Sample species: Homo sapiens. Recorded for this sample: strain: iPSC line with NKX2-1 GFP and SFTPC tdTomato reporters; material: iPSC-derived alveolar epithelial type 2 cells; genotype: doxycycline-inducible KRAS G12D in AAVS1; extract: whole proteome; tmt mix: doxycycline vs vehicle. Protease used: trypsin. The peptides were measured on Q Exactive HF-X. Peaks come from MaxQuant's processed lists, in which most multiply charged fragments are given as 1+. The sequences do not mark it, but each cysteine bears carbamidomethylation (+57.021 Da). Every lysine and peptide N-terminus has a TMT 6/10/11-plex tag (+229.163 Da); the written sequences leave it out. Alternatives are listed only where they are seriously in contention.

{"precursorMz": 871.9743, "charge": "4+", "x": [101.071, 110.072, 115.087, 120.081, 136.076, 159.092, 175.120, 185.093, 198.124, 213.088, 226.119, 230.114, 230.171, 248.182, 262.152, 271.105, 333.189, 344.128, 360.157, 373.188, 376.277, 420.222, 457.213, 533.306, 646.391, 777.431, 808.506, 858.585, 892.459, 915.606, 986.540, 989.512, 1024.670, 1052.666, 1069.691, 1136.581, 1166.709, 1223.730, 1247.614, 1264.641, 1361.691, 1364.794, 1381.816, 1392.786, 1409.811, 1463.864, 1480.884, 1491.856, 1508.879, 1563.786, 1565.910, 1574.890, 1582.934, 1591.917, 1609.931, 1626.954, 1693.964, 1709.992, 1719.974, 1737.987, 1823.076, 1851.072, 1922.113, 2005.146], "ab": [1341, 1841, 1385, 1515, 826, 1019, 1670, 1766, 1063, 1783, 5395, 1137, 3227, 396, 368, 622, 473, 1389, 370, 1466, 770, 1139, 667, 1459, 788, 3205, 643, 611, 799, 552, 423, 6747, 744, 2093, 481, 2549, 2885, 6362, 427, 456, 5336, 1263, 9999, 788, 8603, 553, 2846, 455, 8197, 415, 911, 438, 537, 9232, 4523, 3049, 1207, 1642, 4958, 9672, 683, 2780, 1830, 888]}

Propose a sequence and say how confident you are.
GTLKGHNGWVTQIATTPQFPDMILSASR [confident]

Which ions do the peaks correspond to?
a9 1381.816, b12 1737.987, b11-H2O 1591.917, b9 1409.811, b10 1508.879, y9 989.512, b8 1223.730, int PQ 226.119, y12 1361.691, b12-H2O 1719.974, b11 1609.931, tag ion 230.171, y7 777.431, b7 1166.709, a10 1480.884, b13 1851.072, y10 1136.581, b6 1052.666, imm(H) 110.072, b14 1922.113, int PD 213.088, int PD-CO 185.093, y1 175.120, a12 1709.992, imm(F) 120.081, int PQF 373.188, y5 533.306, int PDM 344.128, imm(Q) 101.071, y4 420.222, int TQ 230.114, int PQ-CO 198.124, imm(W) 159.092, b15-H2O 2005.146, y8 892.459, y6 646.391, b9-NH3 1392.786, a6 1024.670, a13 1823.076, int PDMI 457.213, b4 858.585, b5 915.606, y3 333.189, y11 1264.641, b10-NH3 1491.856, y11-NH3 1247.614, y14 1563.786, int FPD 360.157, y2 262.152

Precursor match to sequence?
The calculated value is m/z 871.9748, and the resulting error is -0.6 ppm.

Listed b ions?
b4, b5, b6, b7, b8, b9, b10, b11, b12, b13 and b14.